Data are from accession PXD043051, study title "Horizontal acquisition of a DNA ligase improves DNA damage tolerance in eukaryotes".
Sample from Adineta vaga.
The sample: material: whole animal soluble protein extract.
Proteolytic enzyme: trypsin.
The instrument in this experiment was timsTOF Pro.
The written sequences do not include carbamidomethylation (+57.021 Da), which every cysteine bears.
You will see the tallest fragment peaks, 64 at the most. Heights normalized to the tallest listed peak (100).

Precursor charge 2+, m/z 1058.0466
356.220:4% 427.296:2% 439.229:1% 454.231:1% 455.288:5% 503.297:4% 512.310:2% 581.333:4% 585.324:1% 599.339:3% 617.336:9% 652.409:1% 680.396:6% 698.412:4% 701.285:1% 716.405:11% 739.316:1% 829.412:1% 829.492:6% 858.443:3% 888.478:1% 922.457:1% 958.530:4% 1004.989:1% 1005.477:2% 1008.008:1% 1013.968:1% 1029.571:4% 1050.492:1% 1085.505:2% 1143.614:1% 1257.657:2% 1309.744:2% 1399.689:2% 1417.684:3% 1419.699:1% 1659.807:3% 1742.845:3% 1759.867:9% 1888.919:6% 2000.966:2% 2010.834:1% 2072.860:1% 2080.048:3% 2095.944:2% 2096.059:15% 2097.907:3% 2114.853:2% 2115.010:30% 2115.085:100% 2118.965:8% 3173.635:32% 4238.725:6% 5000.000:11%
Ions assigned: 2115.085 is p | 716.405 is y6 | 617.336 is y5 | 1759.867 is y16 | 1888.919 is y17 | 829.492 is y7 | 680.396 is b7-H2O | 455.288 is b4 | 503.297 is y4 | 1029.571 is y9 | 958.530 is y8 | 356.220 is b3 | 698.412 is b7 | 581.333 is b6-H2O | 599.339 is b6 | 1742.845 is y16-NH3 | 1417.684 is y12 | 858.443 is b8 | 1257.657 is y11 | 512.310 is b5 | 1399.689 is b13 | 1143.614 is y10
Top hit: IIEVGSVCNNAEIVNSQLR (prob. 99%)
PTMs: only the fixed ones; Calculated monoisotopic mass: 2114.0790 Da; Cleavages seen: 14 of 18; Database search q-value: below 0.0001; Measured neutral mass: 2114.079 Da